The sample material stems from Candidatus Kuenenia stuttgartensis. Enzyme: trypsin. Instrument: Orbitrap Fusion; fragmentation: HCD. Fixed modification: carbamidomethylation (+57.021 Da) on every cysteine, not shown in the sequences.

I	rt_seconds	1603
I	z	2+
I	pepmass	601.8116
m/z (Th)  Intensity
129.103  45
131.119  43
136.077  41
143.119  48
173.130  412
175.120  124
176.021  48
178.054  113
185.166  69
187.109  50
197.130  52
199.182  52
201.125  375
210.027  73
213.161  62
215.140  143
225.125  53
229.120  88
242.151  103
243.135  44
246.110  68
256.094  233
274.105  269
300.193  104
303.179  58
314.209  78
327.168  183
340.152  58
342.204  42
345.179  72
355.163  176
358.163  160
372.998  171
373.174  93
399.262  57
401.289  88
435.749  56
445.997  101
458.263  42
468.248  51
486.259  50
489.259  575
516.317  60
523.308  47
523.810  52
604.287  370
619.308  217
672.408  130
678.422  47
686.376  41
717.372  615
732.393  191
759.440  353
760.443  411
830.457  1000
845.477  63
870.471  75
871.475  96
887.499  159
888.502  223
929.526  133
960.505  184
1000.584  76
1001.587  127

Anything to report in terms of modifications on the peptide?
No, there is none to report.

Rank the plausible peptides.
  GDTVLIDWGAR, probability 99%

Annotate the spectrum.
830.457: y7+, 717.372: y6+, 489.259: y4+, 173.130: TV-CO internal, 201.125: TV internal, 604.287: y5+, 274.105: b3+, 256.094: b3-H2O+, 355.163: b4-H2O+, 929.526: y8+, 175.120: y1+, 373.174: b4+, 229.120: ID internal, 314.209: TVL internal, 345.179: a4+, 185.166: VL-CO internal, 246.110: a3+, 213.161: VL internal, 303.179: y3+, 468.248: b5-H2O+, 486.259: b5+, 458.263: a5+, 342.204: LID internal

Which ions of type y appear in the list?
y1, y3, y4, y5, y6, y7 and y8.

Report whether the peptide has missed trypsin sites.
No missed sites.